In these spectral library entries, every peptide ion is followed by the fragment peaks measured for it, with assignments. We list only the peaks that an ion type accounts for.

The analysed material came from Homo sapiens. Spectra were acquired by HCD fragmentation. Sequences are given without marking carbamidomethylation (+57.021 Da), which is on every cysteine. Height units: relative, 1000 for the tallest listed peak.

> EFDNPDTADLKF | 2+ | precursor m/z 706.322
  peak 120.081 / 428 <immonium F>
  peak 166.086 / 125 <y1>
  peak 202.082 / 38 <internal-DN-CO>
  peak 213.087 / 87 <internal-PD>
  peak 230.077 / 241 <internal-DN>
  peak 242.185 / 178 <internal-LK>
  peak 249.123 / 710 <a2>
  peak 259.108 / 421 <b2-H2O>
  peak 277.117 / 114 <b2>
  peak 288.119 / 98 <internal-DTA>
  peak 294.181 / 448 <y2>
  peak 296.124 / 69 <internal-PDT-H2O>
  peak 314.134 / 118 <internal-PDT>
  peak 374.134 / 282 <b3-H2O>
  peak 377.147 / 34 <internal-FDN>
  peak 385.173 / 35 <internal-PDTA>
  peak 392.145 / 37 <b3>
  peak 407.263 / 255 <y3>
  peak 444.727 / 33 <y8-H2O^2>
  peak 453.730 / 204 <y8^2>
  peak 488.176 / 85 <b4-H2O>
  peak 500.198 / 449 <internal-PDTAD>
  peak 522.293 / 147 <y4>
  peak 593.328 / 100 <y5>
  peak 613.283 / 229 <internal-PDTADL>
  peak 694.376 / 203 <y6>
  peak 809.407 / 118 <y7>
  peak 888.447 / 175 <y8-H2O>
  peak 906.455 / 1000 <y8>
  peak 1020.499 / 160 <y9>
  peak 1135.527 / 273 <y10>
Estimated confidence: 0.99

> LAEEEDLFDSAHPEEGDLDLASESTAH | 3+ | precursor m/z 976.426
  peak 314.172 / 300 <b3>
  peak 443.214 / 254 <b4>
  peak 572.261 / 120 <b5>
  peak 631.268 / 335 <y6>
  peak 687.280 / 153 <b6>
  peak 702.306 / 251 <y7>
  peak 815.388 / 129 <y8>
  peak 930.425 / 145 <y9>
  peak 933.414 / 280 <y18^2>
  peak 990.920 / 672 <y19^2>
  peak 1043.504 / 129 <y10>
  peak 1064.462 / 946 <y20^2>
  peak 1121.002 / 311 <y21^2>
  peak 1178.513 / 496 <y22^2>
  peak 1179.009 / 1000 <y22^2 isotope>
  peak 1234.036 / 138 <y23-H2O^2>
  peak 1243.046 / 690 <y23^2>
  peak 1307.554 / 675 <y24^2>
  peak 1363.079 / 277 <y25-H2O^2>
  peak 1372.093 / 602 <y25^2>
  peak 1570.675 / 602 <y15>
Estimated confidence: 0.99

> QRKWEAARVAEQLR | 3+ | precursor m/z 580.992
  peak 101.071 / 149 <a1>
  peak 112.087 / 209 <immonium R-NH3>
  peak 158.092 / 255 <y1-NH3>
  peak 159.091 / 124 <immonium W>
  peak 175.119 / 857 <y1>
  peak 268.140 / 264 <b2-NH3>
  peak 271.176 / 94 <y2-NH3>
  peak 285.167 / 155 <b2>
  peak 288.203 / 60 <y2>
  peak 416.261 / 258 <y3>
  peak 505.271 / 111 <b8-NH3^2>
  peak 507.296 / 628 <y9^2>
  peak 513.783 / 148 <b8^2>
  peak 545.304 / 161 <y4>
  peak 571.818 / 153 <y10^2>
  peak 574.988 / 504 <p-H2O^3>
  peak 575.320 / 1000 <p-NH3^3>
  peak 599.339 / 82 <b4>
  peak 616.341 / 478 <y5>
  peak 654.352 / 65 <b11-H2O^2>
  peak 654.847 / 115 <b11-NH3^2>
  peak 663.357 / 341 <b11^2>
  peak 664.857 / 351 <y11^2>
  peak 700.389 / 71 <a5>
  peak 710.369 / 76 <b5-H2O>
  peak 715.409 / 404 <y6>
  peak 718.877 / 121 <b12-NH3^2>
  peak 720.393 / 65 <y12-NH3^2>
  peak 727.387 / 295 <b12^2>
  peak 728.385 / 308 <b5>
  peak 728.904 / 453 <y12^2>
  peak 729.404 / 457 <y12^2 isotope>
  peak 783.929 / 93 <b13^2>
  peak 784.429 / 117 <b13^2 isotope>
  peak 854.485 / 94 <y7-NH3>
  peak 925.522 / 72 <y8-NH3>
Estimated confidence: 0.99